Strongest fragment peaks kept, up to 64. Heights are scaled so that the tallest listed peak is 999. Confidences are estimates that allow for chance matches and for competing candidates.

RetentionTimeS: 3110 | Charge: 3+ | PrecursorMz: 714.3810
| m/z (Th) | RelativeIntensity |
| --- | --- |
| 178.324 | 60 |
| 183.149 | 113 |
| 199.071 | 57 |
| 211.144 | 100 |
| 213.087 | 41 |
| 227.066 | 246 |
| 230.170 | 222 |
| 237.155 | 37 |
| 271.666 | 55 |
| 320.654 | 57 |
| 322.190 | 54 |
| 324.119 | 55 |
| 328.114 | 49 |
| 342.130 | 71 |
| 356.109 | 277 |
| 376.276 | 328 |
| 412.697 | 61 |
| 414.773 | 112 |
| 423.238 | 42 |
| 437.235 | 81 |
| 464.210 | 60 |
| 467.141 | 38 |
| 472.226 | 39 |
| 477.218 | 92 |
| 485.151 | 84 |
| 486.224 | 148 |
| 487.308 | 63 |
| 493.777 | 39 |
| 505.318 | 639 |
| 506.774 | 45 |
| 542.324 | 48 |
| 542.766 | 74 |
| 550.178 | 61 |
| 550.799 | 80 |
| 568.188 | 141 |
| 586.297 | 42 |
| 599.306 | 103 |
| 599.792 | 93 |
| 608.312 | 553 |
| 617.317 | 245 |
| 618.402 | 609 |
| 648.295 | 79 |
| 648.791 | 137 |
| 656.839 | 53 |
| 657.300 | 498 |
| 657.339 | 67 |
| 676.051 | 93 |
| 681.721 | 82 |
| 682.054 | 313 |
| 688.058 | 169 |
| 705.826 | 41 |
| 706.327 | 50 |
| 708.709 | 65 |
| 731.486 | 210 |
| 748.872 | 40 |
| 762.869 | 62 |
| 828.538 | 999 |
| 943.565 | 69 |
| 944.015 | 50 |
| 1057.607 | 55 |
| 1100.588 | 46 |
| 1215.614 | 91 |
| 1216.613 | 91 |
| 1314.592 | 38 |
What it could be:
* (tmt)-SRS(ph)TTELNDPLIEK(tmt): moderate
* (tmt)-S(ph)RSTTELNDPLIEK(tmt): very low
From protein: LIM domain only 7 (Lmo7, A0AAQ4VMW3); Position in protein: 1458-1471
Explained peaks under the best match:
183.149	PL-CO internal
211.144	PL internal
213.087	DP internal
230.170	intact tag
237.155	b2(2+)
271.666	b3-H3PO4(2+)
320.654	b3(2+)
322.190	b4-H3PO4(2+)
376.276	y1
412.697	b5-H2O(2+)
414.773	y5(2+)
437.235	b6-H3PO4(2+)
477.218	b6-H2O(2+)
486.224	b6(2+)
487.308	y2-H2O
493.777	b7-H3PO4(2+)
505.318	y2
542.324	b3-H3PO4
542.766	b7(2+)
550.799	b8-H3PO4(2+)
599.792	b8(2+)
608.312	b9-H3PO4(2+)
618.402	y3
648.295	b9-H2O(2+)
648.791	b9-NH3(2+)
656.839	b10-H3PO4(2+)
657.300	b9(2+)
657.339	b10-H3PO4(2+) 13C
681.721	p-H3PO4(3+)
705.826	b10(2+)
706.327	b10(2+) 13C
708.709	p-NH3(3+)
731.486	y4
828.538	y5
943.565	y6
1057.607	y7
1100.588	b8-H3PO4
1215.614	b9-H3PO4
1216.613	b9-H3PO4 13C

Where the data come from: Organism(s): Mus musculus. Experimental condition: strain: C57BL/6J; material: quadriceps muscle; extract: TiO2 phosphopeptide enrichment (acetyl-lysine flow-through); sex: male; mixed groups: young, aged, aged + Corylin, pooled reference. Enzyme: trypsin. Data acquired on Orbitrap Fusion Lumos.